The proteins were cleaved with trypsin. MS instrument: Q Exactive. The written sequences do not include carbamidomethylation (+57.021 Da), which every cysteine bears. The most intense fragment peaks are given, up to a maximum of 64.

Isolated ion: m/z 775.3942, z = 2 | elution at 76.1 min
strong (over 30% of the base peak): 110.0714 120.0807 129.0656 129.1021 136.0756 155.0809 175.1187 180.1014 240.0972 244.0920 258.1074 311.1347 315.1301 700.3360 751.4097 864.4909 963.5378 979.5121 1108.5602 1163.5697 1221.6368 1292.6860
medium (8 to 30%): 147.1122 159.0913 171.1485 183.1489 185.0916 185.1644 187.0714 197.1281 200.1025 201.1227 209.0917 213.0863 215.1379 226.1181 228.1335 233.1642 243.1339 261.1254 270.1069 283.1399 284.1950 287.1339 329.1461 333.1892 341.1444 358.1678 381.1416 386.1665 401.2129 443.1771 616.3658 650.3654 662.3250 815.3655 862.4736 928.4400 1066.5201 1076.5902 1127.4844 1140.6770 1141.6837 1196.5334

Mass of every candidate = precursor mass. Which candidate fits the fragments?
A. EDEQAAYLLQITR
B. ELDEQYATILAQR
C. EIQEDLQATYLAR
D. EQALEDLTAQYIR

Choice D, EQALEDLTAQYIR.

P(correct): 99%
Identified fragments:
175.12 → y1 +R
650.37 → y5
751.41 → y6 +T
864.49 → y7 +L
979.51 → y8 +D
1108.56 → y9 +E
1221.64 → y10 +L
1292.69 → y11 +A
258.11 → b2 +EQ
329.15 → b3 +A
240.10 → b2-H2O
311.13 → b3-H2O
136.08 → immonium Y